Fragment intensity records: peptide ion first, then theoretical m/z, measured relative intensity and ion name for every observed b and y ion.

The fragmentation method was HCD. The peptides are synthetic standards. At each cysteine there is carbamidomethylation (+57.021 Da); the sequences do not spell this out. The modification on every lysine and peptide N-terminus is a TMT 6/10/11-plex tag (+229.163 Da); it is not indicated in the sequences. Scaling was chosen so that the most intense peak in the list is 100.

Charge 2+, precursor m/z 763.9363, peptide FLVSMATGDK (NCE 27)
376.276 100 y1
377.239 42 b1
490.323 47 b2
548.324 17 y3
589.391 49 b3
649.372 21 y4
676.423 17 b4
720.409 23 y5
807.464 13 b5
851.449 11 y6
878.501 9 b6
938.481 28 y7
979.548 6 b7
1037.550 13 y8
1150.634 11 y9
1151.597 25 b9

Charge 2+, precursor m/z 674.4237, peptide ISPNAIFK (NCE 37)
343.254 100 b1
376.276 65 y1
430.286 90 b2
459.784 3 y6++
503.300 2 y7++
523.344 81 y2
636.428 27 y3
641.382 16 b4
707.465 19 y4
712.419 35 b5
821.508 9 y5
825.503 22 b6
918.561 54 y6
972.572 9 b7
1005.593 47 y7

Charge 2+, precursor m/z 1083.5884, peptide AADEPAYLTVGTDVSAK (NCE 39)
301.207 28 b1
372.244 16 b2
376.276 37 y1
447.313 19 y2
487.271 100 b3
534.345 26 y3
616.314 46 b4
633.413 26 y4
713.367 8 b5
748.440 4 y5
784.404 25 b6
849.488 4 y6
906.509 26 y7
947.467 23 b7
1005.578 8 y8
1060.551 13 b8
1106.625 13 y9
1161.599 6 b9
1219.710 10 y10
1382.773 3 y11
1533.763 3 b13
1550.863 7 y13

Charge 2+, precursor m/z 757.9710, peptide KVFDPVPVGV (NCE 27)
274.176 3 y3
371.229 100 y4
523.326 4 b5++
567.350 13 y6
572.860 87 b6++
587.428 2 b1
621.387 15 b7++
670.921 59 b8++
686.497 2 b2
699.431 19 b9++
833.565 3 b3
948.592 23 b4
1045.645 1 b5
1144.713 67 b6

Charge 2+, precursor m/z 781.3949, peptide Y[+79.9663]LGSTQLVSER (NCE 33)
175.119 100 y1
304.162 9 y2
391.194 30 y3
473.200 42 b1
490.262 13 y4
586.284 15 b2
603.346 14 y5
643.305 7 b3
730.337 8 b4
731.405 6 y6
976.506 27 y9
1072.528 16 b7
1089.590 24 y10
1171.596 17 b8
1387.671 18 b10

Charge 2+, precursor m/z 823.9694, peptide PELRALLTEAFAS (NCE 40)
106.050 5 y1
177.087 10 y2
324.155 2 y3
455.290 7 b6++
456.266 15 b2
511.832 7 b7++
562.355 14 b8++
569.350 5 b3
626.877 100 b9++
662.395 53 b10++
725.451 5 b4
735.930 16 b11++
771.448 5 b12++
796.488 3 b5
909.572 4 b6
1022.656 2 b7
1123.704 3 b8
1191.673 6 y11
1252.746 14 b9
1323.783 7 b10